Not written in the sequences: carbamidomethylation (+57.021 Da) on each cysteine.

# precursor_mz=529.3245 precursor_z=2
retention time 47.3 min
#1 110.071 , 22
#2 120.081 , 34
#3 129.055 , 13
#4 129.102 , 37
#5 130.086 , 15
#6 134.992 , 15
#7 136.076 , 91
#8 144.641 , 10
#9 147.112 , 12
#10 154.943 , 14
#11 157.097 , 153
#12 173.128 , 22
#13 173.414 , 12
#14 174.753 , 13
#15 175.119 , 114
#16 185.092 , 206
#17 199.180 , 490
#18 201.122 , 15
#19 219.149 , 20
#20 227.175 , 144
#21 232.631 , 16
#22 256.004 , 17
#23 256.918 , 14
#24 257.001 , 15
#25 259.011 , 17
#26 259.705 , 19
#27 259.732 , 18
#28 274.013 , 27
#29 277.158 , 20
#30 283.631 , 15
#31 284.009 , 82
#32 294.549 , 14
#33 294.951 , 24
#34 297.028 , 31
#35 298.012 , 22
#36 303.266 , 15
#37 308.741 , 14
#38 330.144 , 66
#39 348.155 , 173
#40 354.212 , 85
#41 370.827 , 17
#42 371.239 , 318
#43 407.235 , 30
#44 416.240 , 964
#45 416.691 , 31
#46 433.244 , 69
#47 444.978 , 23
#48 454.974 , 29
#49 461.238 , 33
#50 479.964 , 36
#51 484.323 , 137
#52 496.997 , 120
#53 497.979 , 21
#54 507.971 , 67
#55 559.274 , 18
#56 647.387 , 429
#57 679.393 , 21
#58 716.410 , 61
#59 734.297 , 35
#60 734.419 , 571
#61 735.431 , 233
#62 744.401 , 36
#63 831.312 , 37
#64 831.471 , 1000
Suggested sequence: ILPSYIPVR
Certainty: 0.99
PTMs: none
Chemical formula: C51H84N12O12
Precursor error: +1.2 ppm
Explained intensity: 78%
Cleavages seen: 6 of 8
Protein match: Gamma-tubulin complex component 4 (TUBGCP4, Q9UGJ1)
Protein positions: 263-271
Order not shown by the fragments: P7-V8
Marked peaks: 175.119 y(1), 371.239 y(3), 484.323 y(4), 647.387 y(5), 734.419 y(6), 831.471 y(7), 416.240 y(7) 2+, 227.175 b(2), 354.212 y(3)-NH3, 716.410 y(6)-H2O, 407.235 y(7)-H2O 2+, 199.180 a(2), 157.097 int(PS-CO), 185.092 int(PS), 330.144 int(PSY-H2O), 348.155 int(PSY), 461.238 int(LPSY), 136.076 Imm-Y

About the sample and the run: The sample was obtained from Homo sapiens. Fragmentation was carried out by HCD.